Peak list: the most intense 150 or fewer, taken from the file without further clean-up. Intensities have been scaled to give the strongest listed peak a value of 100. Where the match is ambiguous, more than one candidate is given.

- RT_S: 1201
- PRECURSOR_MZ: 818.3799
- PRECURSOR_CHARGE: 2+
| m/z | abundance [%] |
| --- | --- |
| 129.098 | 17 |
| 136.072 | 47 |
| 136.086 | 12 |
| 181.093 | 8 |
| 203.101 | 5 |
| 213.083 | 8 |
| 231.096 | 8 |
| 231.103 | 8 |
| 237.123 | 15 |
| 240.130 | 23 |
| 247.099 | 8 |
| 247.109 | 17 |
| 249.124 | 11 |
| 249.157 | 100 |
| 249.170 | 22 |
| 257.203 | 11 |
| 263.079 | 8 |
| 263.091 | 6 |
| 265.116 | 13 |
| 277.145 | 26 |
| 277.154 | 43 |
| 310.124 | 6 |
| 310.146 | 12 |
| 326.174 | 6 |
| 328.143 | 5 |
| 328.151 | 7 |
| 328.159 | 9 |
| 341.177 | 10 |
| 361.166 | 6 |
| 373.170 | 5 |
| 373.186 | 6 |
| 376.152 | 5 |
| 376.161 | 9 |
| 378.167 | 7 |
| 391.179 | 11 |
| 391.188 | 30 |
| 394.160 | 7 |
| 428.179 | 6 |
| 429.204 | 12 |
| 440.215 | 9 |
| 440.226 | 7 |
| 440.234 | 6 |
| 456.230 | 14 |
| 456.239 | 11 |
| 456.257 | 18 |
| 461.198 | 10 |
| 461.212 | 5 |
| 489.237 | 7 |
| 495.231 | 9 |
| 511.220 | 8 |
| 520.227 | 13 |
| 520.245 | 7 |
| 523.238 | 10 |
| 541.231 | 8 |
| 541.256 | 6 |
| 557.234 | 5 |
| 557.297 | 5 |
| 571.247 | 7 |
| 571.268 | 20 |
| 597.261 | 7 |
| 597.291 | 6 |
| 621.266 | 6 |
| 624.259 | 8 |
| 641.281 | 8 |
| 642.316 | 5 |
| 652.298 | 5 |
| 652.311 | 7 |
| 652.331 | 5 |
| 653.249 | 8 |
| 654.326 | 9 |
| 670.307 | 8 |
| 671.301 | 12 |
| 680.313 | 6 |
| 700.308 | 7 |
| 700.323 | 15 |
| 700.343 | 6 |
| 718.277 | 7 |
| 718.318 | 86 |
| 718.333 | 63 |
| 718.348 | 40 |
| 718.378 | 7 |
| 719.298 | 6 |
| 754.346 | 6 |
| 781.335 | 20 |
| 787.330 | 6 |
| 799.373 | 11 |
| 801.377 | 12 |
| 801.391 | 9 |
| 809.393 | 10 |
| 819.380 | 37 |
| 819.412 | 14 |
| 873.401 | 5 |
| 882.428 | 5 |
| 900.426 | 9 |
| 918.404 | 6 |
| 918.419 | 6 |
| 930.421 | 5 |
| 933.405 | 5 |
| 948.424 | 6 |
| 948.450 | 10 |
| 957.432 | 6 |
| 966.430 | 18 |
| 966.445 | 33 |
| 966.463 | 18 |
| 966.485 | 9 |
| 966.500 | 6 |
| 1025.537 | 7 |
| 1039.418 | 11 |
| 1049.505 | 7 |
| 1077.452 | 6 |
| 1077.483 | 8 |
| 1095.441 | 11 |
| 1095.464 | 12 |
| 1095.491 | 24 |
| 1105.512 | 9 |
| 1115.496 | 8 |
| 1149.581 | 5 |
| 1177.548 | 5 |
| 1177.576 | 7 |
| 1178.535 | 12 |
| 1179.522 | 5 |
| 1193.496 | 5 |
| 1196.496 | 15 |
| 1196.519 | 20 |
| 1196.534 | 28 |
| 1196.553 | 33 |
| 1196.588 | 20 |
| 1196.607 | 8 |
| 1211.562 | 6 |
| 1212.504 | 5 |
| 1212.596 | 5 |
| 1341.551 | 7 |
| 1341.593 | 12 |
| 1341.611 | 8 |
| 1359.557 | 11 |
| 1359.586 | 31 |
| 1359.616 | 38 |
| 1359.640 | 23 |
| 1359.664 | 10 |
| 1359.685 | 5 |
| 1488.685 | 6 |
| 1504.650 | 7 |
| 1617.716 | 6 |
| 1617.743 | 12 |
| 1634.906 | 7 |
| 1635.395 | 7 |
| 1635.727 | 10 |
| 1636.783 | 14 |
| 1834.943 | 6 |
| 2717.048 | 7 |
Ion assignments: 249.16: a2, 263.08: y2, 277.15: b2, 328.15: internal-PTE, 373.17: y3-H2O, 376.15: internal-YTE-H2O, 378.17: internal-TEF, 391.18: y3, 394.16: internal-YTE, 428.18: internal-YYT, 429.20: internal-TPTE, 440.22: b3, 456.24: internal-PTEK, 520.23: y4, 523.24: b4-H2O, 541.23: internal-YTEF, 541.26: b4, 571.27: internal-PTEKD, 621.27: y5, 642.32: a5, 652.31: b5-H2O, 670.31: b5, 671.30: y11-H2O^2, 680.31: y11^2, 700.31: y6-H2O, 718.32: y6, 799.37: b6-H2O, 801.38: y7-H2O, 809.39: precursor-H2O^2, 900.43: b7-H2O, 918.42: b7, 948.45: y8-H2O, 966.45: y8, 1077.48: y9-H2O, 1095.49: y9, 1178.54: y10-H2O, 1179.52: y10-NH3, 1196.53: y10, 1341.59: y11-H2O, 1359.59: y11, 1488.69: b12, 1504.65: y12-H2O, 1635.73: precursor
Candidate: LYYTEFTPTEKDE
Posterior probability: 99%
Lower-ranked matches: none in contention
Calculated mass: 1634.7352 Da
Explained intensity: 35%
Bond coverage: 10 of 12

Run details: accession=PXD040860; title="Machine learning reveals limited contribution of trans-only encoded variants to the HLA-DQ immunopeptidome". This one is from Homo sapiens. Experimental condition: run type: fraction series; strain: IHW09013; material: HLA-homozygous B lymphoblastoid cells; medium: RPMI with 15% fetal bovine serum and sodium pyruvate; extract: HLA-DQ-bound peptides (SPVL3 antibody affinity eluate); fraction: RP-HPLC fraction 26. Undigested sample; no protease applied. MS instrument: TripleTOF 5600.